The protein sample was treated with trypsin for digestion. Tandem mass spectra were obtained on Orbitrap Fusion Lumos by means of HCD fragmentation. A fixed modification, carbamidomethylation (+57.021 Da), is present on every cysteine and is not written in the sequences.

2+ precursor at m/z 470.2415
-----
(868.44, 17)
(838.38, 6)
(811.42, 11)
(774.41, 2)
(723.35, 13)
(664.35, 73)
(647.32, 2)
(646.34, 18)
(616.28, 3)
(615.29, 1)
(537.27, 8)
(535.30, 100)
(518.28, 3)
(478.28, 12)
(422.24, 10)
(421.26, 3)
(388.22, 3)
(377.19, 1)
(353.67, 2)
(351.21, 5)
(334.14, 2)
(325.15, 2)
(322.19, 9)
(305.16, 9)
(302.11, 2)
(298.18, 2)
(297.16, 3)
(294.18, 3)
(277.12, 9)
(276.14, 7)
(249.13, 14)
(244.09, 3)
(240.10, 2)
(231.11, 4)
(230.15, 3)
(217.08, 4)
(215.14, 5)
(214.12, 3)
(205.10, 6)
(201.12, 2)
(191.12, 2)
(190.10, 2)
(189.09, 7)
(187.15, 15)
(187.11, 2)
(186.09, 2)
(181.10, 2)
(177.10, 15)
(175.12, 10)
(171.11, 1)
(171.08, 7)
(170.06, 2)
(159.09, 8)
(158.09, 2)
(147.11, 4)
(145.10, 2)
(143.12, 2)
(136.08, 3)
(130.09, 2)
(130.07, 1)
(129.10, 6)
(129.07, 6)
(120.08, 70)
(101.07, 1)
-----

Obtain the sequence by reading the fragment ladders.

Precursor m/z 470.2415 at 2+ works out to 938.468 Da neutral mass.

y-ion series, C-terminus onward, starting at 19.018 (water plus a proton):
y1 175.12: +156.10 = R
y2 322.19: +147.07 = F
y3 421.26: +99.07 = V
y4 478.28: +57.02 = G
y5 535.30: +57.02 = G
y6 664.35: +129.05 = E
y7 811.42: +147.07 = F
y8 868.44: +57.02 = G
Final y -> MH+: 71.04 = A

b ions: N-terminus first, starting mass one proton (1.007):
b(n) 129.07: +128.06 = a mass that would fit Q, or A + G
b(n) 276.14: +147.07 = F

Assigned peptide AGFEGGVFR, theoretical mass 938.461 Da.

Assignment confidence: high, 99%
Annotated peaks: {"a2": 101.07, "imm F": 120.08, "b2": 129.07, "y1-17": 158.09, "y1": 175.12, "internal GF-28": 177.10, "internal GF": 205.10, "internal GGV": 214.12, "internal EGG": 244.09, "internal FE-28": 249.13, "b3": 276.14, "internal FE": 277.12, "y2-17": 305.16, "y2": 322.19, "internal GFE": 334.14, "y3": 421.26, "y4": 478.28, "y5-17": 518.28, "y5": 535.30, "y6-18": 646.34, "y6-17": 647.32, "y6": 664.35, "y7": 811.42, "y8": 868.44}